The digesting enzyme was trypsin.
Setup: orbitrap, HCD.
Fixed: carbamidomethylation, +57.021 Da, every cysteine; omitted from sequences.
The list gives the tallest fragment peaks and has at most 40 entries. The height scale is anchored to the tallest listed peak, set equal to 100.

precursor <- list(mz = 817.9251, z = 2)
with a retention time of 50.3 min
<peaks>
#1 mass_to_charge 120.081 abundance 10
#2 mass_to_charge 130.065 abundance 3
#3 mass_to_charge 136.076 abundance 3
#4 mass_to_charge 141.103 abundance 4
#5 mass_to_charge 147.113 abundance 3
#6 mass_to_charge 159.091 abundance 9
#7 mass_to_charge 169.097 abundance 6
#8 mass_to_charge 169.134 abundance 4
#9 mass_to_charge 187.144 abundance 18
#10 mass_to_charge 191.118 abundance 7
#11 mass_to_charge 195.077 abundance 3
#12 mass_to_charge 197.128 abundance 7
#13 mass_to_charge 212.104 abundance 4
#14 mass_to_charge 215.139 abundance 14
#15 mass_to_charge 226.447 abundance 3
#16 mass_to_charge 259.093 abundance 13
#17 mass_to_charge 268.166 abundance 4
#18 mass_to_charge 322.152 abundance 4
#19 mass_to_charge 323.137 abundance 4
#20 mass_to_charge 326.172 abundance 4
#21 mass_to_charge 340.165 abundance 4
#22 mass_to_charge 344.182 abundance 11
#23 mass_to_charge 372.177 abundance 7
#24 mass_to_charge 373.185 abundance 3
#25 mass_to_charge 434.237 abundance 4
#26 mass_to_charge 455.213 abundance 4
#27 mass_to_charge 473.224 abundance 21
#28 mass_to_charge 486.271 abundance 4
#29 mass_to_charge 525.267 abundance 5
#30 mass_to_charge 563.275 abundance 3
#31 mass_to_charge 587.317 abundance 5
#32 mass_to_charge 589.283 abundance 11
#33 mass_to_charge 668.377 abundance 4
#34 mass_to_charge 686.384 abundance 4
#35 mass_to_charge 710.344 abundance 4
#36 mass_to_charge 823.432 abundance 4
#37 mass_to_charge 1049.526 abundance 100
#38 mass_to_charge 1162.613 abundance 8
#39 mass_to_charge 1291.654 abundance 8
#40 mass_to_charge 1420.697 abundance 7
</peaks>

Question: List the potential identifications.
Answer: TLEEIPELFESATR (0.90)

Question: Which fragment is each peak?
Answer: {"120.081": "imm. F", "187.144": "a(2)", "197.128": "b(2)-18", "215.139": "b(2)", "259.093": "internal EE", "326.172": "b(3)-18", "344.182": "b(3)", "372.177": "internal LEE", "434.237": "y(4)", "455.213": "b(4)-18", "473.224": "b(4)", "525.267": "y(9)(2+)", "563.275": "y(5)", "710.344": "y(6)", "823.432": "y(7)", "1049.526": "y(9)", "1162.613": "y(10)", "1291.654": "y(11)", "1420.697": "y(12)"}

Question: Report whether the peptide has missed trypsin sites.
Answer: Missed cleavages: none.

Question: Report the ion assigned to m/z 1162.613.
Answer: m/z 1162.613 represents y(10), namely the last 10 residues (IPELFESATR), charge 1+.

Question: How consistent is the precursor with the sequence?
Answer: Calculated m/z 817.9172 implies an error of +9.6 ppm.

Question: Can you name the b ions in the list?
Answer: b2, b3 and b4.